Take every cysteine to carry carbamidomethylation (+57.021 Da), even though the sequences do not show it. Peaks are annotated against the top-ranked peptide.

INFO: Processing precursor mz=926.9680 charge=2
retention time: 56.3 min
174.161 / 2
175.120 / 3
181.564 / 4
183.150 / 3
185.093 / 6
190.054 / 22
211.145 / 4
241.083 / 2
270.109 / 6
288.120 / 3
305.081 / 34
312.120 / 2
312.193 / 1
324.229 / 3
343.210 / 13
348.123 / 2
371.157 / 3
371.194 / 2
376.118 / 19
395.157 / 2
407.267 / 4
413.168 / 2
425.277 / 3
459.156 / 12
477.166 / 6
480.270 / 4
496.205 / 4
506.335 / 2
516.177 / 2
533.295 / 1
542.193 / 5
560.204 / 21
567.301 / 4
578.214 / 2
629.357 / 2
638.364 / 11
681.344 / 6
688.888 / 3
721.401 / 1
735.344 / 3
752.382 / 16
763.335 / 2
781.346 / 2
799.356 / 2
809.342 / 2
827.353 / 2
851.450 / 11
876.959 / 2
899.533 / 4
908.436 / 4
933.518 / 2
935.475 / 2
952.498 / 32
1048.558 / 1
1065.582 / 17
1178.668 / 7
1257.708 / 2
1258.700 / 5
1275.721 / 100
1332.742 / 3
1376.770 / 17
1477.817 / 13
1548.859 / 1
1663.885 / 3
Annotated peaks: y1 175.12, internal-PL-CO 183.15, b1 190.05, internal-PL 211.15, b2-CH4SO 241.08, internal-DAT-H2O 270.11, internal-DAT 288.12, b2 305.08, b3-CH4SO 312.12, internal-TPL 312.19, internal-PLL 324.23, y3 343.21, a3 348.12, internal-ATTP 371.19, b3 376.12, b4-CH4SO 413.17, internal-TPLL 425.28, b4-H2O 459.16, b4 477.17, y4 480.27, y10(2+) 533.30, b5-H2O 560.20, y5 567.30, b5 578.21, y12-H2O(2+) 629.36, y12(2+) 638.36, y6 681.34, y13(2+) 688.89, y7 752.38, y8 851.45, y9-NH3 935.48, y9 952.50, y10-NH3 1048.56, y10 1065.58, y11 1178.67, y12-H2O 1257.71, y12-NH3 1258.70, y12 1275.72, y13 1376.77, y14 1477.82, y15 1548.86, y16 1663.89
Likeliest peptide: (ac)-M(ox)DATTPLLTVANSHPAR
Posterior probability: 99%
Not ruled out: -
Modifications: acetylation on the N-terminus and oxidation on M1
Molecular formula: C78H129N23O27S
Precursor error: +3.5 ppm
Bonds covered: 15 of 16
Source protein: Vacuolar calcium ion transporter (VCX1, Q99385)
Organism: Saccharomyces cerevisiae
Stretches of unproven order: P15-A16

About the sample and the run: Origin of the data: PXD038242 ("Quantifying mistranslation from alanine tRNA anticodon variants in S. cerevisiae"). Organism: Saccharomyces cerevisiae. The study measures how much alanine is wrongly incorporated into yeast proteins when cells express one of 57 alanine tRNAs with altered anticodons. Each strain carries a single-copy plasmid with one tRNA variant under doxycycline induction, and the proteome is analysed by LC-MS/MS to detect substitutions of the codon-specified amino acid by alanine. Recorded for this sample: material: cells; medium: medium lacking leucine and uracil. Digested with trypsin. Spectra were acquired by HCD fragmentation; the instrument was Orbitrap Eclipse.